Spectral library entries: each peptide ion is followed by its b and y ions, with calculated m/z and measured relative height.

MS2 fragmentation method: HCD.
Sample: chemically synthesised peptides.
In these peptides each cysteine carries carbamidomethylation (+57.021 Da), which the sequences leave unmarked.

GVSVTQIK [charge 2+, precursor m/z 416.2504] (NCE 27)
147.11 30 y1
157.10 260 b2
244.13 40 b3
260.20 50 y2
338.21 10 y6++
343.20 20 b4
388.26 30 y3
489.30 330 y4
588.37 110 y5
675.40 999 y6
685.39 20 b7

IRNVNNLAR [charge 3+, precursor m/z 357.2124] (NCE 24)
175.12 250 y1
180.12 30 y3++
192.62 10 b3++
246.16 999 y2
270.19 90 b2
299.18 60 b5++
356.20 60 b6++
359.24 400 y3
384.24 440 b3
412.74 10 b7++
473.28 420 y4
478.77 50 y8++
483.30 320 b4
587.33 140 y5
597.35 290 b5
711.39 310 b6

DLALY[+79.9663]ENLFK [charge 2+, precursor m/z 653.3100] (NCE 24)
147.11 40 y1
229.12 470 b2
294.18 70 y2
300.16 440 b3
407.27 20 y3
413.24 70 b4
503.74 240 y7++
521.31 30 y4
539.25 999 y8++
595.80 30 y9++
650.35 90 y5
656.27 20 b5
893.38 559 y6
1006.46 529 y7
1012.44 20 b8
1077.50 509 y8
1159.51 10 b9

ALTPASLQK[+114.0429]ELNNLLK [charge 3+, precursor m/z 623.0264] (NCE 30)
147.11 80 y1
185.13 340 b2
260.20 60 y2
286.18 160 b3
373.28 20 y3
487.32 30 y4
543.32 70 y8++
601.37 110 y5
607.35 30 y9++
663.89 30 y10++
707.41 90 y11++
714.45 150 y6
742.93 100 y12++
782.44 50 b8
791.45 999 y13++
841.98 420 y14++
843.49 150 y7
1085.63 90 y8
1213.69 40 y9
1326.77 10 y10
1413.81 20 y11

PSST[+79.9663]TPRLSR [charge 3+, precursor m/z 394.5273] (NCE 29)
175.12 779 y1
185.09 799 b2
262.15 180 y2
272.12 90 b3
314.70 999 y5++
365.22 969 y6++
375.24 350 y3
542.76 569 y9++
628.39 170 y5

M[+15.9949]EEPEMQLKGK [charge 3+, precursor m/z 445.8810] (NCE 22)
147.11 30 y1
204.13 60 y2
223.16 20 y4++
277.09 160 b2
287.19 20 y5++
332.23 60 y3
352.71 170 y6++
406.13 210 b3
417.23 40 y7++
445.31 180 y4
465.76 999 y8++
503.18 30 b4
530.28 190 y9++
594.80 120 y10++
632.22 150 b5
704.41 70 y6
763.26 20 b6
833.45 10 y7
930.51 20 y8

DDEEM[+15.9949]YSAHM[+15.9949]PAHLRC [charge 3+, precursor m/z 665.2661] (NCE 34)
179.05 220 y1
231.06 649 b2
293.15 70 y4++
328.67 20 y5++
335.15 100 y2
360.10 250 b3
377.19 130 y6++
448.23 140 y3
450.71 90 y7++
489.15 120 b4
519.24 200 y8++
554.76 110 y9++
585.29 250 y4
598.28 220 y10++
636.18 30 b5
656.33 100 y5
679.81 250 y11++
753.38 999 y6
817.85 50 y13++
882.37 30 y14++
900.42 110 y7
1037.48 30 y8

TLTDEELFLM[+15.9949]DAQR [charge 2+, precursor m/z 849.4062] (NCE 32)
175.12 230 y1
215.14 859 b2
303.18 160 y2
316.19 140 b3
374.21 539 y3
431.21 120 b4
448.72 10 y7++
489.24 350 y4
505.26 20 y8++
560.26 130 b5
636.28 519 y5
689.30 150 b6
749.36 779 y6
802.38 50 b7
896.43 999 y7
949.45 20 b8
1009.51 529 y8
1138.56 320 y9
1267.60 180 y10
1382.63 190 y11
1483.67 260 y12

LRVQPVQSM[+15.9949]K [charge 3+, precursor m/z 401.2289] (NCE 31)
147.11 100 y1
249.16 110 b4++
270.19 70 b2
294.15 60 y2
297.69 80 b5++
353.18 40 y6++
369.26 90 b3
381.18 110 y3
497.32 999 b4
509.24 190 y4
608.31 50 y5
693.44 30 b6
705.36 60 y6

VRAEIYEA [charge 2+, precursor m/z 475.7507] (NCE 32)
219.10 60 y2
256.18 20 b2
327.21 10 b3
382.16 20 y3
456.26 480 b4
569.34 999 b5
732.40 869 b6
861.45 290 b7

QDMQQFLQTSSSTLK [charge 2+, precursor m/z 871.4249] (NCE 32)
147.11 220 y1
244.09 739 b2
260.20 180 y2
361.24 180 y3
375.13 689 b3
448.28 200 y4
503.19 350 b4
535.31 280 y5
622.34 490 y6
631.25 100 b5
723.39 899 y7
778.32 80 b6
851.45 809 y8
891.40 50 b7
964.53 999 y9
1111.60 919 y10
1239.66 460 y11
1367.72 200 y12
1498.76 120 y13
1613.78 30 y14

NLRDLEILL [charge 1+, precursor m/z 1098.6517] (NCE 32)
228.13 240 b2
384.24 310 b3
499.26 559 b4
741.39 999 b6
854.47 370 b7
871.52 150 y7
967.56 559 b8

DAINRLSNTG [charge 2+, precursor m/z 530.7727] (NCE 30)
177.09 526 y2
187.07 799 b2
291.13 74 y3
300.16 158 b3
378.16 42 y4
437.74 116 y8++
493.26 200 b9++
570.30 315 b5
647.35 137 y6
683.38 368 b6
761.39 999 y7
770.42 442 b7
874.47 442 y8
884.46 725 b8